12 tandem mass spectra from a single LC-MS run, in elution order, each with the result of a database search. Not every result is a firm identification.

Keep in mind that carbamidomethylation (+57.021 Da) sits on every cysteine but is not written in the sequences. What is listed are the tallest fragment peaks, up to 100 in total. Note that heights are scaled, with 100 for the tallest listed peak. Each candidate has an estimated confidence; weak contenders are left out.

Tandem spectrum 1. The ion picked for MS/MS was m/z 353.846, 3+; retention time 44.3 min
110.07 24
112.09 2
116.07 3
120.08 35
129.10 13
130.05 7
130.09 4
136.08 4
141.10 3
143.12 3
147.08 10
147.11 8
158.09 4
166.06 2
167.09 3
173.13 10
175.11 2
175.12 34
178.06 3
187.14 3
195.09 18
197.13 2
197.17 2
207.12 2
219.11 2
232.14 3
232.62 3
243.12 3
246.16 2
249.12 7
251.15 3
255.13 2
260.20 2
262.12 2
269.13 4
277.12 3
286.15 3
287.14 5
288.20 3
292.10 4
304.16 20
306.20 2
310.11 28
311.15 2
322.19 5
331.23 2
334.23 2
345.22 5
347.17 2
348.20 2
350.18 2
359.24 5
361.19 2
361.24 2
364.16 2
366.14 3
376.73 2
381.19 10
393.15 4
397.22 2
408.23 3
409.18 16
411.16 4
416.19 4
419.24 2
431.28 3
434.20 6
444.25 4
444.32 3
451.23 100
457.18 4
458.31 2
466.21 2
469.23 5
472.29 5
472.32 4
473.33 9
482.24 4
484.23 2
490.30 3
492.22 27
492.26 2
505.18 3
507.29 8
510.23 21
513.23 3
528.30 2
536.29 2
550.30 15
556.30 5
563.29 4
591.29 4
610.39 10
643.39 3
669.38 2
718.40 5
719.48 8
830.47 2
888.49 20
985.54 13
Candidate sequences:
- GHDVTVFER (99%)
Formula: C46H70N14O15
Assignments: 175.12: y1 | 304.16: y2 | 451.23: y3 | 550.30: y4 | 195.09: b2 | 310.11: b3 | 409.18: b4 | 510.23: b5 | 158.09: y1-NH3 | 286.15: y2-H2O | 287.14: y2-NH3 | 434.20: y3-NH3 | 292.10: b3-H2O | 492.22: b5-H2O | 591.29: b6-H2O | 167.09: a2 | 381.19: a4 | 482.24: a5 | 249.12: internal FE-CO | 277.12: internal FE | 110.07: imm. H | 112.09: imm. R-NH3 | 120.08: imm. F

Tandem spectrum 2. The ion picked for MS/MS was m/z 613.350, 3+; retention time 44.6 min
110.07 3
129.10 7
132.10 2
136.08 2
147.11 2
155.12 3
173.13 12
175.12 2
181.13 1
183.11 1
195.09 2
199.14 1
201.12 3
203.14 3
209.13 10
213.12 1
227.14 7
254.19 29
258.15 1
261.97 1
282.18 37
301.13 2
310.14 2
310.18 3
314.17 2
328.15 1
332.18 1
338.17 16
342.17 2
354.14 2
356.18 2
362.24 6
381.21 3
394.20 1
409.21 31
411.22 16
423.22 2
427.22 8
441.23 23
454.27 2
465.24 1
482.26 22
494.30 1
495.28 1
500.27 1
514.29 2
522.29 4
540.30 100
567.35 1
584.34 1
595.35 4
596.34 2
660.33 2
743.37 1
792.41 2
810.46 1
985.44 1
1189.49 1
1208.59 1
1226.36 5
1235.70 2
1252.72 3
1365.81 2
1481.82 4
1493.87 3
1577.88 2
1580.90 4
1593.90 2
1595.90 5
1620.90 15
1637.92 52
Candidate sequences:
- SIGSQIQTRPIAGTRPR (85%)
Formula: C77H136N28O24
Assignments: 175.12: y1 | 1365.81: y12 | 1493.87: y13 | 1580.90: y14 | 1637.92: y15 | 584.34: y16^3 | 201.12: b2 | 258.15: b3 | 1235.70: y11-NH3 | 1620.90: y15-NH3 | 810.46: y15-H2O^2 | 183.11: b2-H2O | 173.13: a2 | 282.18: internal PIA

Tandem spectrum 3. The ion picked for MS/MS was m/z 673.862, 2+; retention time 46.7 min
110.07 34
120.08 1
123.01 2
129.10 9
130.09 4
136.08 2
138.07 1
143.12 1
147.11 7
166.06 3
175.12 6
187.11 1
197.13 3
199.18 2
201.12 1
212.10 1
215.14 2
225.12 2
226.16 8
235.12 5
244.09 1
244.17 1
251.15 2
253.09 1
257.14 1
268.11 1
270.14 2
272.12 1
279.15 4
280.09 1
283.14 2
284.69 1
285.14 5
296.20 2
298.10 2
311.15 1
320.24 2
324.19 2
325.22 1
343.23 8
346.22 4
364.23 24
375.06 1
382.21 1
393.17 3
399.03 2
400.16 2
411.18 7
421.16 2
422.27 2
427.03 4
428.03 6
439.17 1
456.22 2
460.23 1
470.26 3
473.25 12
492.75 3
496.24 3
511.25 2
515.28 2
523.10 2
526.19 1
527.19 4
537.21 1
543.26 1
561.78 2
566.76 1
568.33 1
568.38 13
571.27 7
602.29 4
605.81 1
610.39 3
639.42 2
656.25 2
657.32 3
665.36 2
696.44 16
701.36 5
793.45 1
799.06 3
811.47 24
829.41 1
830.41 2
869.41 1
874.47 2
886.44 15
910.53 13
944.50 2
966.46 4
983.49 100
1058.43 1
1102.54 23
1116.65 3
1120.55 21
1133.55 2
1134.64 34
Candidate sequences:
- IIHPGQVEPSNR (99%)
Formula: C58H95N19O18
Assignments: 175.12: y1 | 473.25: y4 | 602.29: y5 | 701.36: y6 | 829.41: y7 | 886.44: y8 | 983.49: y9 | 1120.55: y10 | 364.23: b3 | 874.47: b8 | 456.22: y4-NH3 | 869.41: y8-NH3 | 966.46: y9-NH3 | 1102.54: y10-H2O | 346.22: b3-H2O | 199.18: a2 | 235.12: internal HP | 251.15: internal IH | 283.14: internal PGQ | 382.21: internal PGQV | 511.25: internal PGQVE | 110.07: imm. H

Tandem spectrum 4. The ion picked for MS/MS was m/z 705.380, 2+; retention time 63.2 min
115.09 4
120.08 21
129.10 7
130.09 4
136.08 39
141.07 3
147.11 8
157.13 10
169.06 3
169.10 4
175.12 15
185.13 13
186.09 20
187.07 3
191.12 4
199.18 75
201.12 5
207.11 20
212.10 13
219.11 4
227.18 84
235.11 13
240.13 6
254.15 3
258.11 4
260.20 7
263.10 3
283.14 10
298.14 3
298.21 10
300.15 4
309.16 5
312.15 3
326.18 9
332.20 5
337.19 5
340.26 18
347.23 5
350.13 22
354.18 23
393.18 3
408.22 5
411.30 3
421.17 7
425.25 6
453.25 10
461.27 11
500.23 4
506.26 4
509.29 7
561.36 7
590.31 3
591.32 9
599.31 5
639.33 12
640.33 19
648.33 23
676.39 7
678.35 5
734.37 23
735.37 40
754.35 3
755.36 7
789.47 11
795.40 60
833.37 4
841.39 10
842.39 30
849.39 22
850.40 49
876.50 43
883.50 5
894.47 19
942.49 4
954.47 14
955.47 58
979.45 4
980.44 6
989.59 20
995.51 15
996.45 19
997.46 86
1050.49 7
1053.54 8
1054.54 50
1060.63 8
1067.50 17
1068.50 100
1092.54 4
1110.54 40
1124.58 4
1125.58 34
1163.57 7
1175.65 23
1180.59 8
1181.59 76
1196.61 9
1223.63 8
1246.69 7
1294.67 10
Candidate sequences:
- YADALSLDTTVLK (99%)
Formula: C63H104N14O22
Assignments: 147.11: y1 | 260.20: y2 | 561.36: y5 | 676.39: y6 | 789.47: y7 | 876.50: y8 | 989.59: y9 | 1060.63: y10 | 1175.65: y11 | 1246.69: y12 | 235.11: b2 | 350.13: b3 | 421.17: b4 | 734.37: b7 | 849.39: b8 | 129.10: y1-H2O | 130.09: y1-NH3 | 207.11: a2 | 393.18: a4 | 136.08: imm. Y

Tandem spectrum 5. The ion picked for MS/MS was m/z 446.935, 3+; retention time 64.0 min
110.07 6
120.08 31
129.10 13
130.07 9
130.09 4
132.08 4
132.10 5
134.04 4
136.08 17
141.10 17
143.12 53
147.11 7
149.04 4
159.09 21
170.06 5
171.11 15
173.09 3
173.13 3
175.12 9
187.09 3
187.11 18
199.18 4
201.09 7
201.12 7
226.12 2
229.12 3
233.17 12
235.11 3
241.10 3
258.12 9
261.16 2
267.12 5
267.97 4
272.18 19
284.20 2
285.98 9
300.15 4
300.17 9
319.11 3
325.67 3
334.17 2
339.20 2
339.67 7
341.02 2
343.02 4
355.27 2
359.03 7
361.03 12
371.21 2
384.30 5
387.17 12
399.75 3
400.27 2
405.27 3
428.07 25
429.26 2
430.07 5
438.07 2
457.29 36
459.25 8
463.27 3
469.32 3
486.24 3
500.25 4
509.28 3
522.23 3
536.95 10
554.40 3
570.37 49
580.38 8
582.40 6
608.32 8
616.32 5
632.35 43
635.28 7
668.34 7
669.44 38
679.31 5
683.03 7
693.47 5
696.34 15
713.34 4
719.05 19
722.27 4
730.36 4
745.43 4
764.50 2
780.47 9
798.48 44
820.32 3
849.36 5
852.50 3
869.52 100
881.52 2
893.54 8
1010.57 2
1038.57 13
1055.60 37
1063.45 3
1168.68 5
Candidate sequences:
- GIIWAEVLGKPR (99%)
Formula: C63H103N17O15
Assignments: 175.12: y1 | 272.18: y2 | 400.27: y3 | 457.29: y4 | 570.37: y5 | 669.44: y6 | 798.48: y7 | 399.75: y7^2 | 869.52: y8 | 1055.60: y9 | 1168.68: y10 | 171.11: b2 | 284.20: b3 | 780.47: y7-H2O | 852.50: y8-NH3 | 1038.57: y9-NH3 | 143.12: a2 | 173.09: internal AE-CO | 201.09: internal AE | 201.12: internal EV-CO | 229.12: internal EV | 258.12: internal WA | 300.15: internal AEV | 300.17: internal IW | 371.21: internal IWA | 387.17: internal WAE | 486.24: internal WAEV | 500.25: internal IWAE | 159.09: imm. W

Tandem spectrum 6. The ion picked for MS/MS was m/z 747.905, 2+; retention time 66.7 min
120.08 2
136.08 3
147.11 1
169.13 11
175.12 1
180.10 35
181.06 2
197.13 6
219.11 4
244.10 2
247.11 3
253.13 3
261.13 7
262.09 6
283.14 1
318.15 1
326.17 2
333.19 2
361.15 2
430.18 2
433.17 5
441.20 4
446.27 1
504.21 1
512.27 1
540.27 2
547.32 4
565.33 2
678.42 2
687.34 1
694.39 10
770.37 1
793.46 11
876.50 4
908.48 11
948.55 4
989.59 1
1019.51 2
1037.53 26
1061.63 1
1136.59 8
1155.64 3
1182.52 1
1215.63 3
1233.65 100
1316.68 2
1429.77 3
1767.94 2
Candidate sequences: unknown

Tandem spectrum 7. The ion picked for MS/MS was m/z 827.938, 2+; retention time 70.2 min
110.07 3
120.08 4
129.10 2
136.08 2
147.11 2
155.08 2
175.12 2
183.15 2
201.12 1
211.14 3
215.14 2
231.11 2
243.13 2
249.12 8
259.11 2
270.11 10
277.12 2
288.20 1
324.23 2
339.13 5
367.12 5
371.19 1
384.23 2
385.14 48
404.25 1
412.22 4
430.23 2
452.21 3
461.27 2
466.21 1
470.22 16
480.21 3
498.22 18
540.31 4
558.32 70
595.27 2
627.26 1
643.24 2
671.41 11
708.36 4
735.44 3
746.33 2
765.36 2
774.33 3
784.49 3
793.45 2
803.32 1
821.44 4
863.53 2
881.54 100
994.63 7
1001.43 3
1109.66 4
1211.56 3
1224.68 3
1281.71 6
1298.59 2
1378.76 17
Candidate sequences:
- EFPGDDIPIIPGSGLK (99%)
Formula: C76H119N17O24
Assignments: 147.11: y1 | 404.25: y4 | 461.27: y5 | 558.32: y6 | 671.41: y7 | 784.49: y8 | 881.54: y9 | 994.63: y10 | 1109.66: y11 | 1224.68: y12 | 1281.71: y13 | 1378.76: y14 | 277.12: b2 | 774.33: b7 | 129.10: y1-H2O | 540.31: y6-H2O | 863.53: y9-H2O | 259.11: b2-H2O | 643.24: b6-H2O | 249.12: a2 | 746.33: a7 | 155.08: internal PG | 183.15: internal IP-CO | 211.14: internal IP | 270.11: internal PGD | 324.23: internal IPI | 385.14: internal PGDD | 412.22: internal PGSGL | 498.22: internal PGDDI | 595.27: internal PGDDIP | 120.08: imm. F

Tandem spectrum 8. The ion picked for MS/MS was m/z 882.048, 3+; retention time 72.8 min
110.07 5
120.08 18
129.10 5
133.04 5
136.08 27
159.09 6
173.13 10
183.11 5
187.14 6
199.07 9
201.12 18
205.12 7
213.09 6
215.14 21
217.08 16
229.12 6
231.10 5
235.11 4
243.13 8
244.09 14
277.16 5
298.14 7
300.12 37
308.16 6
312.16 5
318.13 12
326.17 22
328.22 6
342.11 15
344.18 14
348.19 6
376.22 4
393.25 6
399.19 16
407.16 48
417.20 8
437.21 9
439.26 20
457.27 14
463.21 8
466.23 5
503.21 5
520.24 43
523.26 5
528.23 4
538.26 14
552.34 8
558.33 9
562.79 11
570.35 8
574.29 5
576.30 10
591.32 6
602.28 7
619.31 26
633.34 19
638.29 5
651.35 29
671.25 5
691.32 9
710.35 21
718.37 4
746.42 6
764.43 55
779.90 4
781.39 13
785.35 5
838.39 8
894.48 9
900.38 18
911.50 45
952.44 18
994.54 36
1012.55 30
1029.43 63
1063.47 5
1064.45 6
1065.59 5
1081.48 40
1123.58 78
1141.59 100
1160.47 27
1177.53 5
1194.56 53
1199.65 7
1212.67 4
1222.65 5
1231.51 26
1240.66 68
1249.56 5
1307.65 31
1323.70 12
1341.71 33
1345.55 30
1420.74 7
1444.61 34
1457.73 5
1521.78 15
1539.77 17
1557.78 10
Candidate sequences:
- AAGHSVDFDEMANVLSESIQSNCY (90%)
Formula: C110H166N30O42S2
Assignments: 342.11: y2 | 671.25: y5 | 523.26: b6 | 638.29: b7 | 785.35: b8 | 900.38: b9 | 1029.43: b10 | 1160.47: b11 | 1231.51: b12 | 1345.55: b13 | 1444.61: b14 | 110.07: imm. H | 120.08: imm. F | 133.04: imm. C(cam) | 136.08: imm. Y

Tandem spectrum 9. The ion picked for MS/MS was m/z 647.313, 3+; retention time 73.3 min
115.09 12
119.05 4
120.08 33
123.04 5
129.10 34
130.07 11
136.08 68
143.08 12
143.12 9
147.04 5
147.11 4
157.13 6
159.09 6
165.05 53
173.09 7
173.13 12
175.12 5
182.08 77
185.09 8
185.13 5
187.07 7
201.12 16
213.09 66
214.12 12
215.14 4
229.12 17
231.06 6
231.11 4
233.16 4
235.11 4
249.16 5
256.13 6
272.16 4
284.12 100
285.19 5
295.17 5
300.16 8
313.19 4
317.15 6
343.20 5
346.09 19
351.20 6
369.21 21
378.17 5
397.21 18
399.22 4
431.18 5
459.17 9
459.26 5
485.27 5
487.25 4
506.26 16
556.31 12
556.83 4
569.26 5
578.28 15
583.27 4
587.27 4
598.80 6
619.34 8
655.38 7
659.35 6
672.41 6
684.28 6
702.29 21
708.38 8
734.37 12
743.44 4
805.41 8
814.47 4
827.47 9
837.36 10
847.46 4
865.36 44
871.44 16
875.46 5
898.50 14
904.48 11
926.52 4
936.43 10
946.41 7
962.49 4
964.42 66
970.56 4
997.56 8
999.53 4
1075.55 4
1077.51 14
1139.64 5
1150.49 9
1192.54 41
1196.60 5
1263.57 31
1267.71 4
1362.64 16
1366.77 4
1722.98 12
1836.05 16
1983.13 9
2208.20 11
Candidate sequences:
- DDDIKDYVIDAVPDAIY (99%)
Formula: C87H130N18O32
Assignments: 182.08: y1 | 295.17: y2 | 578.28: y5 | 231.06: b2 | 346.09: b3 | 459.17: b4 | 587.27: b5 | 702.29: b6 | 865.36: b7 | 964.42: b8 | 1077.51: b9 | 1192.54: b10 | 1263.57: b11 | 1362.64: b12 | 569.26: b5-H2O | 684.28: b6-H2O | 946.41: b8-H2O | 431.18: a4 | 837.36: a7 | 936.43: a8 | 284.12: internal PDA | 300.16: internal IDA | 378.17: internal DYV | 397.21: internal PDAI | 399.22: internal VIDA | 506.26: internal KDYV | 136.08: imm. Y

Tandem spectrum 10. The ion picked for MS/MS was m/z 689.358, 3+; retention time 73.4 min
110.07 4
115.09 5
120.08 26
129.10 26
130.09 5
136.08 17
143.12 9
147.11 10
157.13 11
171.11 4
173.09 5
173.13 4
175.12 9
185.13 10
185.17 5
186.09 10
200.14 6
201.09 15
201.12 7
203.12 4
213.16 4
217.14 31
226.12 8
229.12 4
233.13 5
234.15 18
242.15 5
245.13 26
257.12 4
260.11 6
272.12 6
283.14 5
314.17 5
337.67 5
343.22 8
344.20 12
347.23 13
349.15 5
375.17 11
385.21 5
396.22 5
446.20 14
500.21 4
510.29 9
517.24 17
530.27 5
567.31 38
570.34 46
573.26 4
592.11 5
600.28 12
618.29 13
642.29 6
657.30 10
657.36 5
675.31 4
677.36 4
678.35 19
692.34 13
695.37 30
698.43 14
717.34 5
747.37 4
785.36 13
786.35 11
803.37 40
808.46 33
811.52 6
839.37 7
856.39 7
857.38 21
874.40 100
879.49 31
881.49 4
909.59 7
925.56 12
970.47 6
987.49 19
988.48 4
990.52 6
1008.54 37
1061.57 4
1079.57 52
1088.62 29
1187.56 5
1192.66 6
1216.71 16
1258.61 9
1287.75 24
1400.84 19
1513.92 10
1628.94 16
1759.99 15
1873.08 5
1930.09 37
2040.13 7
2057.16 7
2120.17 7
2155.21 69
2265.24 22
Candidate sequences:
- PYNAATGQALAEAIQGYLSK (99%)
Formula: C92H144N24O30
Assignments: 147.11: y1 | 234.15: y2 | 347.23: y3 | 510.29: y4 | 567.31: y5 | 695.37: y6 | 808.46: y7 | 879.49: y8 | 1008.54: y9 | 1079.57: y10 | 1192.66: y11 | 375.17: b3 | 446.20: b4 | 517.24: b5 | 618.29: b6 | 675.31: b7 | 803.37: b8 | 874.40: b9 | 987.49: b10 | 1258.61: b13 | 129.10: y1-H2O | 130.09: y1-NH3 | 677.36: y6-H2O | 678.35: y6-NH3 | 990.52: y9-H2O | 1061.57: y10-H2O | 500.21: b5-NH3 | 600.28: b6-H2O | 657.30: b7-H2O | 785.36: b8-H2O | 786.35: b8-NH3 | 856.39: b9-H2O | 857.38: b9-NH3 | 970.47: b10-NH3 | 233.13: a2 | 157.13: internal AL-CO | 173.09: internal AT | 173.13: internal LS-CO | 185.13: internal AL | 186.09: internal NA | 201.09: internal AE | 201.12: internal LS | 242.15: internal IQ | 257.12: internal NAA | 272.12: internal AEA | 314.17: internal LAE | 349.15: internal YNA | 385.21: internal ALAE | 136.08: imm. Y

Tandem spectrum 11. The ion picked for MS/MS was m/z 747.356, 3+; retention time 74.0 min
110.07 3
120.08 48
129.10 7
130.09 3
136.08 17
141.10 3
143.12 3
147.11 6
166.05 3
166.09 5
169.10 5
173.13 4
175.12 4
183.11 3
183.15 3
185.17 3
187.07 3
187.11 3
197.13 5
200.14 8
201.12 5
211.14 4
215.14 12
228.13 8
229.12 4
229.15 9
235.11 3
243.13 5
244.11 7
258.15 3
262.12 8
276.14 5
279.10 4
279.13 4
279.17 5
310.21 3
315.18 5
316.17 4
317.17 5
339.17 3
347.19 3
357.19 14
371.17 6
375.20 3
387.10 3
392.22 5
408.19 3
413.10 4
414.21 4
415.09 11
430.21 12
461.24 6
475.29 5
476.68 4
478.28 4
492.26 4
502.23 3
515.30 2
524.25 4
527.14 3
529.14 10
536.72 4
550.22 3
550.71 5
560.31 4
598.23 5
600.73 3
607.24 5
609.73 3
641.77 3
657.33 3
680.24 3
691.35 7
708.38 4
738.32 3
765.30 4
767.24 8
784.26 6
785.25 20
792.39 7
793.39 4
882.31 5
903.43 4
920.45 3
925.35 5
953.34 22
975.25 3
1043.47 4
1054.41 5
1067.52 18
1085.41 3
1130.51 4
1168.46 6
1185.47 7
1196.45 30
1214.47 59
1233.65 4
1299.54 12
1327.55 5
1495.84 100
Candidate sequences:
- N[Deamidated]ANGDTATLNSIFQTMVDAQK (40%)
- NAN[Deamidated]GDTATLNSIFQTMVDAQK (40%)
- NANGDTATLN[Deamidated]SIFQTMVDAQK (5%)
Assignments under the best match: 147.11: y1 | 461.24: y4 | 560.31: y5 | 691.35: y6 | 792.39: y7 | 920.45: y8 | 1067.52: y9 | 187.07: b2 | 129.10: y1-H2O | 130.09: y1-NH3 | 258.15: y2-NH3 | 903.43: y8-NH3 | 120.08: imm. F

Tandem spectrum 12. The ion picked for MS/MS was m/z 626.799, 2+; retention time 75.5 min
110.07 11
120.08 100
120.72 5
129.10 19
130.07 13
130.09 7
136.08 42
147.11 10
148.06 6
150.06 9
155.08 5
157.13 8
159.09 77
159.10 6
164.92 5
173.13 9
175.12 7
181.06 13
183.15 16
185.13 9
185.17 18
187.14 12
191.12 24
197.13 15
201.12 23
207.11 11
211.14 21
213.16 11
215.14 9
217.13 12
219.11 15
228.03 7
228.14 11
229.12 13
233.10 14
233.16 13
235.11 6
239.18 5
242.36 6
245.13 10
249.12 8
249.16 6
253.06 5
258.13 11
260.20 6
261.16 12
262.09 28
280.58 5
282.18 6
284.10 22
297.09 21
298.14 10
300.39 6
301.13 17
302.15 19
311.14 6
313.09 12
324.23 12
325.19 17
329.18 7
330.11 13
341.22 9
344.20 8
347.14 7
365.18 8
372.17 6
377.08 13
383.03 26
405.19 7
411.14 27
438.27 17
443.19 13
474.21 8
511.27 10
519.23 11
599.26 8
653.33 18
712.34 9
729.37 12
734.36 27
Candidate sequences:
- FAWNPLINM[Oxidation]M (95%)
- FAWNPLINMM[Oxidation] (5%)
Formula: C58H85N13O14S2
Assignments under the best match: 150.06: y1 | 297.09: y2 | 411.14: y3 | 734.36: y6 | 219.11: b2 | 405.19: b3 | 519.23: b4 | 729.37: b6 | 233.10: y2-CH4SO | 347.14: y3-CH4SO | 599.26: b5-NH3 | 191.12: a2 | 324.23: internal PLI | 325.19: internal NPL | 341.22: internal LIN | 372.17: internal AWN | 438.27: internal NPLI | 511.27: internal WNPL | 120.08: imm. F | 159.09: imm. W

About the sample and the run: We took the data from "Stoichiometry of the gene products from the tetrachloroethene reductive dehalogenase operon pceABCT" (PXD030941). Proteolysis: trypsin. The instrument was Orbitrap Exploris 480.